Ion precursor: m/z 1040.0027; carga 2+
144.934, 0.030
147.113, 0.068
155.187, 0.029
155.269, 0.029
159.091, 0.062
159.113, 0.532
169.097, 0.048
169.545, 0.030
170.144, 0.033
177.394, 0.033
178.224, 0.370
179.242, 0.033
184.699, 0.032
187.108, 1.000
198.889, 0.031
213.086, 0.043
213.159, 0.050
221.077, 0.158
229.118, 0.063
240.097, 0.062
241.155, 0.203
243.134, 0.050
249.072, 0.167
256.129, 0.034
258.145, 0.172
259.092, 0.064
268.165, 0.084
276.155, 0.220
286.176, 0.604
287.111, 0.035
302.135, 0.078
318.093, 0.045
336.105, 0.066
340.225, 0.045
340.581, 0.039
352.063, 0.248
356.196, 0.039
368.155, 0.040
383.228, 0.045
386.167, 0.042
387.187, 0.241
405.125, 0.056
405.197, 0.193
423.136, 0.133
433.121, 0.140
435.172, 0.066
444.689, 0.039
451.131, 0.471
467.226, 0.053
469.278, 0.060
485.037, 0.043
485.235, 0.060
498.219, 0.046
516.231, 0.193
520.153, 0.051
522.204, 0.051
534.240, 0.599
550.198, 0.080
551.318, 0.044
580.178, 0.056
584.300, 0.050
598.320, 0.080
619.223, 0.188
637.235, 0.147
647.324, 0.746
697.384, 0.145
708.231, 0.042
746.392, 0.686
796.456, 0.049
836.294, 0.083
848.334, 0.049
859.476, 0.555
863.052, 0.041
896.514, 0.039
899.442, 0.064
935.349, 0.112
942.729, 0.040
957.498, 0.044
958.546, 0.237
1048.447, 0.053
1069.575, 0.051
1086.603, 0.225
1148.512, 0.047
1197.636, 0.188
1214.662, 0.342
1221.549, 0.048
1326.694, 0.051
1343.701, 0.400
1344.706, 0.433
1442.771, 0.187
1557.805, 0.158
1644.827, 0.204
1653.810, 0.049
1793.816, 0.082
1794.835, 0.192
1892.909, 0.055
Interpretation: SVVC[Methylthio]SDVEQQVIVIEEEK
Confidence in the match: 99%
PTMs: methylthio (MMTS) blocking on C4
Molecular formula: C87H147N21O33S2
Share of listed intensity explained: 77%
Cleavages seen: 16 of 17
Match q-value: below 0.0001
From protein: Probable ATP-dependent RNA helicase DDX46 (Ddx46, Q569Z5)
Protein positions: 587-604
Taxon: Mus musculus
Order not fixed by the main ion series: S1-V2
Identified fragments: 147.113 y1 | 276.155 y2 | 405.197 y3 | 534.240 y4 | 647.324 y5 | 746.392 y6 | 859.476 y7 | 958.546 y8 | 1086.603 y9 | 1214.662 y10 | 1343.701 y11 | 1442.771 y12 | 1557.805 y13 | 1644.827 y14 | 1793.816 y15 | 1892.909 y16 | 187.108 b2 | 286.176 b3 | 435.172 b4 | 522.204 b5 | 637.235 b6 | 258.145 y2-H2O | 387.187 y3-H2O | 516.231 y4-H2O | 1069.575 y9-NH3 | 1197.636 y10-NH3 | 169.097 b2-H2O | 268.165 b3-H2O | 619.223 b6-H2O | 159.113 a2 | 213.159 internal VI | 221.077 internal VC[Methylthio]-CO | 229.118 internal VE | 243.134 internal IE | 249.072 internal VC[Methylthio] | 259.092 internal EE | 302.135 internal SDV | 318.093 internal VC[Methylthio]S-H2O | 336.105 internal VC[Methylthio]S | 352.063 internal C[Methylthio]SD | 356.196 internal QQV | 368.155 internal EQQ-H2O | 386.167 internal EQQ | 451.131 internal VC[Methylthio]SD | 469.278 internal QQVI | 485.235 internal VEQQ | 1344.706 y11 iso1

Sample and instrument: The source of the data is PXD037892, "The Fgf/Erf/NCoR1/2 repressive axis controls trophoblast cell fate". The sample was taken from Mus musculus. Sample details: strain: TSGFP trophoblast stem cell line; material: trophoblast stem cells; genotype: Tbl1x-3xFlag overexpression; treatment: PD0325901; dose: 3 µM; extract: anti-FLAG co-immunoprecipitation of nuclear extract, on-bead digest; method: Orbitrap Fusion Lumos. Proteins were cut into peptides with trypsin. Ions fragmented via HCD.